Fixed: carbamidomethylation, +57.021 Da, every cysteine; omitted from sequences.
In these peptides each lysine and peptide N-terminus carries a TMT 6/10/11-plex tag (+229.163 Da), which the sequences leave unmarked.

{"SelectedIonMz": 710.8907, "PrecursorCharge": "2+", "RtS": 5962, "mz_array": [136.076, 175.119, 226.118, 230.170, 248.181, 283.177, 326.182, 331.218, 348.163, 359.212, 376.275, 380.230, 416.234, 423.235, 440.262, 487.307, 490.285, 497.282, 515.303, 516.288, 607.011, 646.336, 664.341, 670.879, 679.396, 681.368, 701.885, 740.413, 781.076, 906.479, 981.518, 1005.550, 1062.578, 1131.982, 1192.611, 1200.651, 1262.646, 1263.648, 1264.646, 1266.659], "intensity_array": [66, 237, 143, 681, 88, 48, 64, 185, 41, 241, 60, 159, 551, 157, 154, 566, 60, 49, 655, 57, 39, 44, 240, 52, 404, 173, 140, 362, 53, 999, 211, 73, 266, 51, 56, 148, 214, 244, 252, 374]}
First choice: EGVPQPSGPPAR
ID confidence: near certain, 99%
Molecular formula: C59[13C]4H102N17[15N]O19; Bond coverage: 7 of 11; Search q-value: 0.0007; Neutral mass: 1419.767 Da; Order not shown by the fragments: P4-Q5, P6-S7, P9-A11
Assigned peaks: 175.119 y1+, 226.118 int(PQ), 230.170 intact tag, 326.182 y3-NH3+, 331.218 a1+, 359.212 b1+, 416.234 b2+, 423.235 y4-NH3+, 440.262 y4+, 487.307 a3+, 497.282 y5+, 515.303 b3+, 664.341 y7-NH3+, 681.368 y7+, 701.885 p-H2O++, 740.413 b5+, 906.479 y9+, 981.518 b8+, 1005.550 y10+, 1062.578 y11+

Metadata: The sample was sourced from Homo sapiens. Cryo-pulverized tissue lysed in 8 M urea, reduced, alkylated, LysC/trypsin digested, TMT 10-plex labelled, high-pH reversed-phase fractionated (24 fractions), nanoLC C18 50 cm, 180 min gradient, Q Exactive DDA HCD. The sample: material: lung tissue; clinical group: never-smoker lung adenocarcinoma without EGFR or ALK alteration; extract: tryptic peptides, high-pH reversed-phase fraction, global proteome; fraction: 18. Proteins were cut into peptides with trypsin. MS2 spectra: HCD, acquired on Q Exactive.